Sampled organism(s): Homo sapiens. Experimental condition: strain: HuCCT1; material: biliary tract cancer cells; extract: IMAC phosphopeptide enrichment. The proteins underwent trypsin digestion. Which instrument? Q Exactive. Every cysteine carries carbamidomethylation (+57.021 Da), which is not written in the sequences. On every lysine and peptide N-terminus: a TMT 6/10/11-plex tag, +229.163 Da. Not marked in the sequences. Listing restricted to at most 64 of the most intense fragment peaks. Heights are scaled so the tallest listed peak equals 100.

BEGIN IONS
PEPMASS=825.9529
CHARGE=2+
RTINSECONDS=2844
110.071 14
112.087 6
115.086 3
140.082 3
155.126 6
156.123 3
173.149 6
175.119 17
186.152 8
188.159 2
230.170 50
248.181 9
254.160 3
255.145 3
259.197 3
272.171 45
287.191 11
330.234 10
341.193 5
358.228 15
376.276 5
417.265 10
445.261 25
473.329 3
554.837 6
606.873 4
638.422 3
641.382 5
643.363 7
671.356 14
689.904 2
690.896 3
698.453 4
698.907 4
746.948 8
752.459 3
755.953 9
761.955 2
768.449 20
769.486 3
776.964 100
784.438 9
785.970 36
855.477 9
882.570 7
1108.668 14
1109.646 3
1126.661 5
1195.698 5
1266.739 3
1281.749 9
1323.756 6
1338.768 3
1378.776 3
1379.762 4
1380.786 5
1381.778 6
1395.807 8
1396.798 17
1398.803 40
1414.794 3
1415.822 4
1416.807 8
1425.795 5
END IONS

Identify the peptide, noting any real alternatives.
GASPELAKS[Phospho]PR
How sure: 99%

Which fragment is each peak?
112.09  imm R-NH3
175.12  y1
230.17  tag ion
254.16  y2-H2O
255.15  y2-NH3
259.20  a1
272.17  y2
287.19  b1
330.23  a2
341.19  y3-H3PO4
358.23  b2
417.27  a3
445.26  b3
554.84  y8-H3PO4++
606.87  b8++
641.38  b9-H3PO4++
643.36  a5
671.36  b5
689.90  b10-H3PO4++
698.45  y4-H3PO4
769.49  y5-H3PO4
776.96  prec-H3PO4++
784.44  b6
855.48  b7
882.57  y6-H3PO4
1108.67  y8-H3PO4
1195.70  b8-NH3
1266.74  y10-H3PO4
1281.75  b9-H3PO4

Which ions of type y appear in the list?
y1 and y2.

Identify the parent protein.
Actin filament-associated protein 1-like 1 (AFAP1L1, Q8TED9), residues 96 to 106.

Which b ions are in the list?
b1, b2, b3, b5, b6, b7 and b8.